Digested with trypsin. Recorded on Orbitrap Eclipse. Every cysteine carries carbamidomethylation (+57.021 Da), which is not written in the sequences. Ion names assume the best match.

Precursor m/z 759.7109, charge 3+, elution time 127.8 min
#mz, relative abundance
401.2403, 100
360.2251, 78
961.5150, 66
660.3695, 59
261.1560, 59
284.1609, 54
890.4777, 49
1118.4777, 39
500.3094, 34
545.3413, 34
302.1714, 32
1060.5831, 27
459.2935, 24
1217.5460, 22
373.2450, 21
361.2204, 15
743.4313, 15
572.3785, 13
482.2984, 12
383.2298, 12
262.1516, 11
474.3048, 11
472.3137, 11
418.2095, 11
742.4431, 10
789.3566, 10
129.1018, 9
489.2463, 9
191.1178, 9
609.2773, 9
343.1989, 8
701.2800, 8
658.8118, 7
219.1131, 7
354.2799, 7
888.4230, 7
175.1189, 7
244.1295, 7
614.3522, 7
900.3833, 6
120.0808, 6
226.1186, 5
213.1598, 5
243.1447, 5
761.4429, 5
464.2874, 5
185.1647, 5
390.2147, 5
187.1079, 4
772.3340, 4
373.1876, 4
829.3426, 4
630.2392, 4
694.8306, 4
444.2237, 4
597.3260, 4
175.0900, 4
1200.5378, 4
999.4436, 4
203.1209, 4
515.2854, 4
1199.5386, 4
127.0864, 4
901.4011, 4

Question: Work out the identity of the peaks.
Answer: 961.5150 -> y9, 660.3695 -> y6, 890.4777 -> y8, 1118.4777 -> b12, 545.3413 -> y5, 1060.5831 -> y10, 1217.5460 -> b13, 361.2204 -> y3, 262.1516 -> y2, 474.3048 -> y4, 418.2095 -> b5, 789.3566 -> b9, 489.2463 -> b6, 191.1178 -> a2, 219.1131 -> b2, 888.4230 -> b10, 175.1189 -> y1, 120.0808 -> Imm-F, 390.2147 -> a5, 772.3340 -> b9-NH3, 1200.5378 -> b13-H2O isotope, 1199.5386 -> b13-H2O

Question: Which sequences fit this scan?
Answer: AFAGAAGDQVDDVVAMVDALVSR
Match confidence: 99%
Runners-up: nothing close

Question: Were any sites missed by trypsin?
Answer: The peptide contains none.

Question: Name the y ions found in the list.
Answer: y1, y2, y3, y4, y5, y6, y8, y9 and y10.